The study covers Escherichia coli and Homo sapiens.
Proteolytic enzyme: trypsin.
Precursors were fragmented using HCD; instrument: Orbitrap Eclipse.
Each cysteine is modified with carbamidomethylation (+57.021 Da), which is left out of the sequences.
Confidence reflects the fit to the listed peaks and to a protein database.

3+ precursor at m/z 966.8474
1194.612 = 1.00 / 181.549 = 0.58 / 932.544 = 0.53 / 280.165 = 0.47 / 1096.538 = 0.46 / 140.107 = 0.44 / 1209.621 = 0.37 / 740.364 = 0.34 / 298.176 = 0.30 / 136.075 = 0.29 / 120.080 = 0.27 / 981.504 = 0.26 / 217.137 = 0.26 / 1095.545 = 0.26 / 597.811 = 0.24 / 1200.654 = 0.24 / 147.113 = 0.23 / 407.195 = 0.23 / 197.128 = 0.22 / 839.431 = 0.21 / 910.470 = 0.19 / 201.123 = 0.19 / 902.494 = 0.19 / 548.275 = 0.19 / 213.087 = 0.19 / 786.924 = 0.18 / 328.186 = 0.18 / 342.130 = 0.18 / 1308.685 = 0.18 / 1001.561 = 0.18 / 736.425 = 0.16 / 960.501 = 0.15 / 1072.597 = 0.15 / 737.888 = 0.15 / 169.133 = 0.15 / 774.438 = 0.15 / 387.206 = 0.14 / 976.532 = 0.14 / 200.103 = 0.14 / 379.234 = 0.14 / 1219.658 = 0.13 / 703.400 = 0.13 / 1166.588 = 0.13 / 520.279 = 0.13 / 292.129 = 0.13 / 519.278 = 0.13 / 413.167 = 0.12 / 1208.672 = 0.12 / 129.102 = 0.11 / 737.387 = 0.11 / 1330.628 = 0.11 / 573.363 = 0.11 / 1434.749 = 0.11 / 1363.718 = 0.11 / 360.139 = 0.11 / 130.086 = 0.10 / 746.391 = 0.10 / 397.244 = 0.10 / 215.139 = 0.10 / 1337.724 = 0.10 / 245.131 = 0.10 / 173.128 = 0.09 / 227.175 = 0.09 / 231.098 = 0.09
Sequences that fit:
1) MAK[+56.0262]ALCHLNVPVTVVLDAAVGYIMEK | 90%
Modifications: propionylation on K3 | Molecular formula: C130H216N32O36S3 | Calculated mass: 2897.5217 Da | Mass error: -0.5 ppm | Explained intensity: 59% | Backbone bonds with an ion: 14 of 25 | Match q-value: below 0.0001 | From protein: Translation initiation factor eIF2B subunit alpha (EIF2B1, Q14232) | Protein's organism: Homo sapiens | Measured neutral mass: 2897.520 Da | Order taken from the database: M1-K3, A4-L8, P11-T13, D17-A18, G21-Y22, M24-E25
Interpreted peaks:
b10	1194.612
int PVT-H2O	280.165
y10	1096.538
y11	1209.621
y6	740.364
int PVT	298.176
imm Y	136.075
b8	981.504
int IM-CO	217.137
b9	1095.545
b10++	597.811
y1	147.113
y3	407.195
int VP	197.128
y7	839.431
y8	910.470
int VT	201.123
y17++	902.494
b9++	548.275
b14-H2O++	786.924
int VLD	328.186
y12	1308.685
b13-NH3++	737.888
int VP-CO	169.133
b3	387.206
y4	520.279
y1-H2O	129.102
b13-H2O++	737.387
y1-NH3	130.086
b13++	746.391
int VPVT	397.244
int IM	245.131
int VT-CO	173.128